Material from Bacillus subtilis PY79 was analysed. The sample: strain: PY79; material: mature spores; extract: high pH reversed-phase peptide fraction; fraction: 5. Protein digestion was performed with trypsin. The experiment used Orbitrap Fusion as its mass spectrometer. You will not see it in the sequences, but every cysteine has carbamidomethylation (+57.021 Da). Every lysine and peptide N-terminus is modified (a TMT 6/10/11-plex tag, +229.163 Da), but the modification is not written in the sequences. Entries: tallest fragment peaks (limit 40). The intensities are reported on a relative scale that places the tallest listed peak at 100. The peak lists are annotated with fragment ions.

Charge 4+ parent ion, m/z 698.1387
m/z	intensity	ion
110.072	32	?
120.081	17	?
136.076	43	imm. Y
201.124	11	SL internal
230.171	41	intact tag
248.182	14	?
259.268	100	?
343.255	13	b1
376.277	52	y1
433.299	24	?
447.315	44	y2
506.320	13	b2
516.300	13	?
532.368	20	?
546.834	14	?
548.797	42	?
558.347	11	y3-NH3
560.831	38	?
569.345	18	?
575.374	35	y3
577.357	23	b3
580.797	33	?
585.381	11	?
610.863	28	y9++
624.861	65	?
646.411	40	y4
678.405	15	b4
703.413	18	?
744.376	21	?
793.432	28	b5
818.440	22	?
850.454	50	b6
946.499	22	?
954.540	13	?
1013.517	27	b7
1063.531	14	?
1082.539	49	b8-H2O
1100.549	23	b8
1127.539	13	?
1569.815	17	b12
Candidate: IYATDGYSLENIYLANIAQAK, highly likely, 90%
Modified residues: only the fixed ones
Molecular formula: C122[13C]8H203N27[15N]2O38
Calculated mass: 2788.5053 Da
Cleavages seen: 13 of 20
Source protein: Minor cardiolipin synthase ClsB (clsB, P45865)
Protein's organism: Bacillus subtilis
Observed mass: 2788.526 Da